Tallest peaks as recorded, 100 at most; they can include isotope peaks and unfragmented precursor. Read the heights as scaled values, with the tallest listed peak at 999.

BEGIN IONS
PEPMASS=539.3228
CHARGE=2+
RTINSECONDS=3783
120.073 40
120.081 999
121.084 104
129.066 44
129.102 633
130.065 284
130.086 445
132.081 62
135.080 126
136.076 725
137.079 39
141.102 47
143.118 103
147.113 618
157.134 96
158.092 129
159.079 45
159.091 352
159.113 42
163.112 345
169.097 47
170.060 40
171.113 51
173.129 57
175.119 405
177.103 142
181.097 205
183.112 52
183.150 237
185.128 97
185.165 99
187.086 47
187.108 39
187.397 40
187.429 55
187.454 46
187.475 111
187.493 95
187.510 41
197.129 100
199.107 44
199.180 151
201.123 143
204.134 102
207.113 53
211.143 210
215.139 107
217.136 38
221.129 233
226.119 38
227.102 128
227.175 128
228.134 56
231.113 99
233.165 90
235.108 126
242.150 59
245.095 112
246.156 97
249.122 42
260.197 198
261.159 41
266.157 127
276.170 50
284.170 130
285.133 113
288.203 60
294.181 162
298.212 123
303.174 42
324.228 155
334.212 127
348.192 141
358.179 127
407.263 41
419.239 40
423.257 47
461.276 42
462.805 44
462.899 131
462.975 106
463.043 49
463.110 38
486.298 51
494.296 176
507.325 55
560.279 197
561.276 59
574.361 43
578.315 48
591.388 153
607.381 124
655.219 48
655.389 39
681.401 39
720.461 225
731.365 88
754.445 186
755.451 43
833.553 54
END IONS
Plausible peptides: {"M[Oxidation]PLLLAYLK": "90%", "MP[Oxidation]LLLAYLK": "5%"}
Modifications: oxidation on M1 | Chemical formula: C52H88N10O12S | Theoretical neutral mass: 1076.6304 Da | Backbone bonds with an ion: 7 of 8 | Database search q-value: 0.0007 | Protein's organism: Homo sapiens | Observed mass: 1076.631 Da | Specificity: one end was not made by the enzyme
Ion assignments (best match):
ion	m/z
y1-H2O	129.102
y1-NH3	130.086
immonium Y	136.076
immonium Y isotope	137.079
y1	147.113
b2-CH4SO	181.097
b2	245.095
y2	260.197
b3-CH4SO	294.181
int. LLA	298.212
int. PLL	324.228
int. LAY	348.192
b3	358.179
b4-CH4SO	407.263
y3	423.257
int. LLAY	461.276
y4	494.296
prec-CH4SO 2+	507.325
b6-CH4SO	591.388
y5	607.381
b6	655.389
y6	720.461
b7-CH4SO	754.445
b7-CH4SO isotope	755.451
y7	833.553

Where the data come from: organism=Homo sapiens. Sample details: strain: HEK293T; material: cells; genotype: overexpression of SFB-tagged ASF1B; treatment: bait: SFB-ASF1B; extract: tandem affinity purification. Peptides were generated by digestion with trypsin. Mass spectrometer Q Exactive HF, fragmentation HCD.